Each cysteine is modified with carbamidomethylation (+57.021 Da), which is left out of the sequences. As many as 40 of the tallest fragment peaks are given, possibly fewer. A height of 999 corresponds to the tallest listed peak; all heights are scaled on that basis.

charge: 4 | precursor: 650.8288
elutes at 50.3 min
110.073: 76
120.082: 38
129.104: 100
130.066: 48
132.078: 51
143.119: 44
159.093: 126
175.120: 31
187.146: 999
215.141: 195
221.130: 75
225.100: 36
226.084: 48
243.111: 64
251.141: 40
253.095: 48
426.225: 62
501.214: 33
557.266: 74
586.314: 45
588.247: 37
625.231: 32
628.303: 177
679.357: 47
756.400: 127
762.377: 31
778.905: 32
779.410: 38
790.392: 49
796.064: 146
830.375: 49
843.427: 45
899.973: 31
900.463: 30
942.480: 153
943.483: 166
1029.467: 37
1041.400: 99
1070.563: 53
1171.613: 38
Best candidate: TLTFDHSLEAQWTKWKAMHNR
Reliability: 99%
Alternative assignments: none close
Modifications: none | Elemental formula: C117H174N34O32S | Calculated monoisotopic mass: 2599.2754 Da | Error: +4.1 ppm | Matched intensity: 76% | Organism: Homo sapiens | Order not shown by the fragments: T1-L2, F4-H6, A10-Q11, T13-K14, H19-N20
Peak identities:
  187.15 a2
  215.14 b2
  628.30 y5
  943.48 y15^2
  942.48 y7
  796.06 y19^3
  756.40 y6
  159.09 W immonium
  110.07 H immonium
  557.27 y4
  426.23 y3
  253.10 internal DH
  679.36 y10^2
  586.31 y9^2
  843.43 y13^2
  120.08 F immonium
  779.41 y12^2+i
  225.10 internal HS
  501.21 internal TFDH
  778.91 y12^2
  175.12 y1
  762.38 y18^3
  899.97 y14^2

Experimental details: Species of origin: Homo sapiens. Fragmentation was carried out by HCD.